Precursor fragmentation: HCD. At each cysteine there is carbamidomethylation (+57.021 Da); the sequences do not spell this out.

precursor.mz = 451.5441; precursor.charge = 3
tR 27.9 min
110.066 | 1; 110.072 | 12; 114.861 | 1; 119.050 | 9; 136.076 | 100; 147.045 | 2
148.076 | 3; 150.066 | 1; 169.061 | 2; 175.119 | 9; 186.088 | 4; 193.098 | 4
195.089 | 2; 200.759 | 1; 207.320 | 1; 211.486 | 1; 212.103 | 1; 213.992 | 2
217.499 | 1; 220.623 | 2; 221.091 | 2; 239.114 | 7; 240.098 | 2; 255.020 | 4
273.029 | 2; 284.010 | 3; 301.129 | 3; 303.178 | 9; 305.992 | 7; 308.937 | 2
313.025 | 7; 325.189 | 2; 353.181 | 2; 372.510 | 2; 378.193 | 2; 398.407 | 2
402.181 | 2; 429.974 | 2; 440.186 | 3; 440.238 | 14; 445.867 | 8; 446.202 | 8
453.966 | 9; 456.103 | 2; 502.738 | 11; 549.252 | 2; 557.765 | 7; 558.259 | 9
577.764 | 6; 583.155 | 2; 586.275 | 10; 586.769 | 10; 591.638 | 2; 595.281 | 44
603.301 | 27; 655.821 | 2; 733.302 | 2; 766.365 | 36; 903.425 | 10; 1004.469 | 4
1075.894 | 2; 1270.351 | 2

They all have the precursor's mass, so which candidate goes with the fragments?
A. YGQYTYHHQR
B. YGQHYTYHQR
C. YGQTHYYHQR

Final answer: C, YGQTHYYHQR.

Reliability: secure
Peak labels:
- immonium H, 110.07
- immonium Y, 136.08
- y1, 175.12
- internal GQ, 186.09
- a2, 193.10
- y3^2+, 220.62
- b2, 221.09
- internal TH, 239.11
- internal HY, 301.13
- y2, 303.18
- internal THY, 402.18
- y3, 440.24
- precursor-17^3+, 445.87
- precursor-17^3+ isotope, 446.20
- y7^2+, 502.74
- y8-18^2+, 557.77
- y8-17^2+, 558.26
- y4-17, 586.28
- y9-17^2+, 586.77
- y9^2+, 595.28
- y4, 603.30
- b6-17, 733.30
- y5, 766.37
- y6, 903.43
- y7, 1004.47